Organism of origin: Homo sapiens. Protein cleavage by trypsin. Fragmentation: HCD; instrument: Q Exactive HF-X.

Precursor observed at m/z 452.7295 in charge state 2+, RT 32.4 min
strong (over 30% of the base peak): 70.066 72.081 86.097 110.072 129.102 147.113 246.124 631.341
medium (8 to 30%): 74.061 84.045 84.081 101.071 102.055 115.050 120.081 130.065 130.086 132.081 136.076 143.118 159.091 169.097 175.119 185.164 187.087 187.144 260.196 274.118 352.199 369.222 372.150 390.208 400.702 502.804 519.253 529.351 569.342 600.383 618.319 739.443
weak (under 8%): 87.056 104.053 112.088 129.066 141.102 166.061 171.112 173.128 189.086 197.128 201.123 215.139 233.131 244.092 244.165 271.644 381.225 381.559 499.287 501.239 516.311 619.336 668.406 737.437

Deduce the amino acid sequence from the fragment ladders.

The precursor at m/z 452.7295 with charge 2+ has a neutral mass of 903.444 Da.

y series, read from the C-terminus, beginning at water plus a proton (19.018):
y1 147.113: +128.095 = K
y2 260.196: +113.083 = L/I
y4 516.311: +256.115 = maybe Q + Q
y5 631.341: +115.030 = D
The last y ion falls 273.11 short of MH+, which corresponds to a gap (could be S + W, in either order)

Together the steps give <273.11>D<256.115>LK, with each open stretch written as its mass. Each L may be isoleucine.

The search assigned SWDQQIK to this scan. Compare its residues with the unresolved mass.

SW weighs 273.111, for the gap of 273.11.
QQ weighs 256.117, for the gap of 256.115.
Peptide mass: 903.445 Da (calculated).

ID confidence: 98%
Assigned peaks:
mz,ion
147.11,y1
260.20,y2
516.31,y4
631.34,y5
274.12,b2
129.10,y1-18
130.09,y1-17
499.29,y4-17
400.70,y6-17^2
246.12,a2
372.15,int DQQ
84.05,imm(Q-17)
84.08,imm(K-17)
86.10,imm(L/I)
101.07,imm(Q)
159.09,imm(W)